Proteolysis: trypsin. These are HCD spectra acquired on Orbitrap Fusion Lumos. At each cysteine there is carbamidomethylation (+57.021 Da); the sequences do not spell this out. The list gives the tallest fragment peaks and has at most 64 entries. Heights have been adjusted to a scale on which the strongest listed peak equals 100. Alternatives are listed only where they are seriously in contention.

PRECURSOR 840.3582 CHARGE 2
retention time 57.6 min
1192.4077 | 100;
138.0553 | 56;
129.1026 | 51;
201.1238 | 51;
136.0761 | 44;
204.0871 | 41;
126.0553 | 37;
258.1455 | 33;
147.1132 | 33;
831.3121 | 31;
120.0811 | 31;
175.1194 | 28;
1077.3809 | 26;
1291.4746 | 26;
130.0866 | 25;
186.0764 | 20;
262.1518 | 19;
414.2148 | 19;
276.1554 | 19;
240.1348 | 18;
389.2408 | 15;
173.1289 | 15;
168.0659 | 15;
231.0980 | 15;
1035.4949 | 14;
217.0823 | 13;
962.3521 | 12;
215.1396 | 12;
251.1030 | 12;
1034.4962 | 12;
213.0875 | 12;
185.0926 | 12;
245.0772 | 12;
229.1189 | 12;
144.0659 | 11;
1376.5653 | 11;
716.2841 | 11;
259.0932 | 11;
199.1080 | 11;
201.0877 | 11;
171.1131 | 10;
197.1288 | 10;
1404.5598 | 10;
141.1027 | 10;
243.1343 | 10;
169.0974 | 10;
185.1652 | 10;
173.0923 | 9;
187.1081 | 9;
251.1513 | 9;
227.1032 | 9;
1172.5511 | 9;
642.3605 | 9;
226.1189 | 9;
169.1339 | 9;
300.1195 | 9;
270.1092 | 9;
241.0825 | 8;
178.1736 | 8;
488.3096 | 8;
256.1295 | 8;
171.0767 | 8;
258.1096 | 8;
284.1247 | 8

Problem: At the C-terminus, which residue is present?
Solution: Lysine (K)

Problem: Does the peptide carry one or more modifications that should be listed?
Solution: No modifications to list.

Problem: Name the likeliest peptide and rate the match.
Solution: DDRAEEDMDDVLEK [0.99]

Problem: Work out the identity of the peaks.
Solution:
* 129.1026 = y1-H2O
* 130.0866 = y1-NH3
* 147.1132 = y1
* 258.1455 = y2-H2O
* 276.1554 = y2
* 389.2408 = y3
* 488.3096 = y4
* 716.2841 = b6
* 831.3121 = b7
* 962.3521 = b8
* 1077.3809 = b9
* 1192.4077 = b10
* 1291.4746 = b11
* 1376.5653 = a12
* 1404.5598 = b12

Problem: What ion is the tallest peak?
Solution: The peak at m/z 1192.4077 is the ion b10, which here means the first 10 residues (DDRAEEDMDD), charge 1+.

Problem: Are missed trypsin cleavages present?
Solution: The number of missed sites is 1: after R3.